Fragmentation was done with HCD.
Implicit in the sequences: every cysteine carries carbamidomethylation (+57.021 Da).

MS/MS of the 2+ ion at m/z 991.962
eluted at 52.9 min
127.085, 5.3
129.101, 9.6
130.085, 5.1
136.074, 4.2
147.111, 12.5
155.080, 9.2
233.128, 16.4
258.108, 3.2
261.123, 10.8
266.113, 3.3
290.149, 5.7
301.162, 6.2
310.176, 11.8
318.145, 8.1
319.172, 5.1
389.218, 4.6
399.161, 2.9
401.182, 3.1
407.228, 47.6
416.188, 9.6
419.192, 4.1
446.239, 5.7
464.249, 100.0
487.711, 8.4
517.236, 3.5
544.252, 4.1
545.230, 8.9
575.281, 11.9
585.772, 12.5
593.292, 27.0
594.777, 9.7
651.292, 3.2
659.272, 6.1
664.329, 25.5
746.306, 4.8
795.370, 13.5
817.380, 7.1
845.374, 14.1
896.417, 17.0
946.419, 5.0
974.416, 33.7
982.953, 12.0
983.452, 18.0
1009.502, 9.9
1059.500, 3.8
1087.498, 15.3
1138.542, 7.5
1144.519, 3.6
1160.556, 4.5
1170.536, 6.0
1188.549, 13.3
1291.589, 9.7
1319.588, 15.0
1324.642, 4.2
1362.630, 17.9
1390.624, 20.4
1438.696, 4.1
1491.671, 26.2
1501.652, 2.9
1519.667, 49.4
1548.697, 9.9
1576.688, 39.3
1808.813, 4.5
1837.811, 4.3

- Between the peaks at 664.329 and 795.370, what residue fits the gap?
  gap=131.041; residue=methionine (M); residue mass=131.040

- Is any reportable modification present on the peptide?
  None.

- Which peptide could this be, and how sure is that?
  SGRDENSVELTMAEGPYK, secure, 99%

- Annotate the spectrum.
  127.085 int(GP-CO); 129.101 y1-H2O; 130.085 y1-NH3; 136.074 Y immonium; 147.111 y1; 155.080 int(GP); 233.128 int(PY-CO); 258.108 int(AEG); 261.123 int(PY); 301.162 b3; 310.176 y2; 318.145 int(GPY); 389.218 y3-H2O; 399.161 b4-NH3; 407.228 y3; 416.188 b4; 446.239 y4-H2O; 464.249 y4; 487.711 b9^2+; 517.236 a5; 544.252 b10^2+; 545.230 b5; 575.281 y5-H2O; 585.772 b11-H2O^2+; 593.292 y5; 594.777 b11^2+; 651.292 b12-H2O^2+; 659.272 b6; 664.329 y6; 746.306 b7; 795.370 y7; 817.380 a8; 845.374 b8; 896.417 y8; 946.419 a9; 974.416 b9; 982.953 precursor-H2O^2+; 983.452 precursor-NH3^2+; 1009.502 y9; 1059.500 a10; 1087.498 b10; 1138.542 y10; 1160.556 a11; 1170.536 b11-H2O; 1188.549 b11; 1291.589 a12; 1319.588 b12; 1324.642 y12; 1362.630 a13; 1390.624 b13; 1438.696 y13; 1491.671 a14; 1501.652 b14-H2O; 1519.667 b14; 1548.697 a15; 1576.688 b15

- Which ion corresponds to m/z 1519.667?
  At m/z 1519.667: b14, corresponding to the first 14 residues (SGRDENSVELTMAE), charge 1+.